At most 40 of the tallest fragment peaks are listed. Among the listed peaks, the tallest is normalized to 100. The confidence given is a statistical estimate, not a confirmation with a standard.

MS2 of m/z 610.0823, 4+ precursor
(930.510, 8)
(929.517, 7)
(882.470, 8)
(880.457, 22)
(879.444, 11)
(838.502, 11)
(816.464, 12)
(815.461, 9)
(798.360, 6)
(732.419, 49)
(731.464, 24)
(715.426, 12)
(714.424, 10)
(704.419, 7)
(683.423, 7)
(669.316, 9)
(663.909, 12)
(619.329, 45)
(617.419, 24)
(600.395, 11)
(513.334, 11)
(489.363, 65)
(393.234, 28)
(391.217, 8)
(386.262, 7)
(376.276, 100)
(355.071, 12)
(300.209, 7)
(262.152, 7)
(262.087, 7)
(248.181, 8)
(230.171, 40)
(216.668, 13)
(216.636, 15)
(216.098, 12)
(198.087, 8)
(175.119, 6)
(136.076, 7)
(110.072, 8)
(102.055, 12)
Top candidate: (tmt)-EYM(ox)EEAIMK(tmt)PLDHK(tmt) - 90%
Modifications: a TMT 6/10/11-plex tag on the N-terminus, oxidation on M3, a TMT 6/10/11-plex tag on K9 and a TMT 6/10/11-plex tag on K14; Formula: C100[13C]12H180N21[15N]3O31S2; Monoisotopic mass: 2436.3001 Da; Bond coverage: 6 of 13; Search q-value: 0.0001; Protein: 6-pyruvoyl tetrahydrobiopterin synthase (Pts, P27213); Organism: Rattus norvegicus; Neutral mass: 2436.300 Da; Residues the ladder does not order: E1-M3, E5-I7, M8-K9, P10-D12
Explained peaks:
102.055	immonium E
110.072	immonium H
136.076	immonium Y
230.171	tag ion
376.276	y(1)
513.334	y(2)
663.909	y(7)++
669.316	b(3)
798.360	b(4)
838.502	y(5)

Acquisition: The sample is from Rattus norvegicus. Recorded for this sample: material: adenohypophysis; multiplexed conditions: negative control and GnRH (gonadorelin) treated. Proteolysis was carried out with trypsin. How were the spectra acquired? On Q Exactive HF, using HCD.